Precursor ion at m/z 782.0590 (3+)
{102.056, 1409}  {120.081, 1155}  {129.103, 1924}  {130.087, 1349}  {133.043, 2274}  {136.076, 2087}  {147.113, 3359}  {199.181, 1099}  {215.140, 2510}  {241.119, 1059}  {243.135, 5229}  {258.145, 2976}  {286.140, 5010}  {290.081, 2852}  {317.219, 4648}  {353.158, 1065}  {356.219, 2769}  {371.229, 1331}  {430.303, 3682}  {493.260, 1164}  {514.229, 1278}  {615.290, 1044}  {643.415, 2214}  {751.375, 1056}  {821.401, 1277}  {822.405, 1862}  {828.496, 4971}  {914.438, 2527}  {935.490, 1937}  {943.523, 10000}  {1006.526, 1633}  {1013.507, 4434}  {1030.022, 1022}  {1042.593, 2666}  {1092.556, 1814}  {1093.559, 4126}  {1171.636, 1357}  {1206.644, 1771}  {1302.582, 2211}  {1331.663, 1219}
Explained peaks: 102.056 = imm. E, 129.103 = y1-H2O+, 130.087 = y1-NH3+, 133.043 = imm. C(cam), 136.076 = imm. Y, 147.113 = y1+, 215.140 = int LT, 258.145 = a3+, 286.140 = b3+, 290.081 = int C(+57.02)E, 317.219 = y3+, 353.158 = int TNH, 430.303 = y4+, 643.415 = y6+, 751.375 = b7+, 828.496 = y8+, 914.438 = b8+, 943.523 = y9+, 1013.507 = b9+, 1030.022 = y18++, 1042.593 = y10+, 1171.636 = y11+, 1302.582 = b11+, 1331.663 = y12+
Assignment: N(+0.98)GLLTNHYVC(+57.02)EVDGQNVIGLK
Certainty: 0.99
Could also be: -
Mods: deamidation on N1 and carbamidomethylation on C10
Bond coverage: 12 of 20
Organism: Homo sapiens
Stretches of unproven order: N1-L3, L4-H7, G14-Q15, N16-V17, G19-L20

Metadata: Organism of origin: Homo sapiens. The study tests whether extracting human tissue proteins with Triton X-100/TBS buffer, enriching low-abundance proteins with ProteoMiner and fractionating peptides helps find 'missing proteins' not yet confirmed by mass spectrometry. Bladder, colon, kidney and liver tissues were each analysed as many peptide fractions. Candidates were then checked by PRM. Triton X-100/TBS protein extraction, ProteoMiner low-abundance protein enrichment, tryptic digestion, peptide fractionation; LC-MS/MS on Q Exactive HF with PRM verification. The sample: material: bladder tissue; method: LC-MS/MS, Q Exactive HF. Digestion protease: trypsin. Peptides were fragmented with HCD.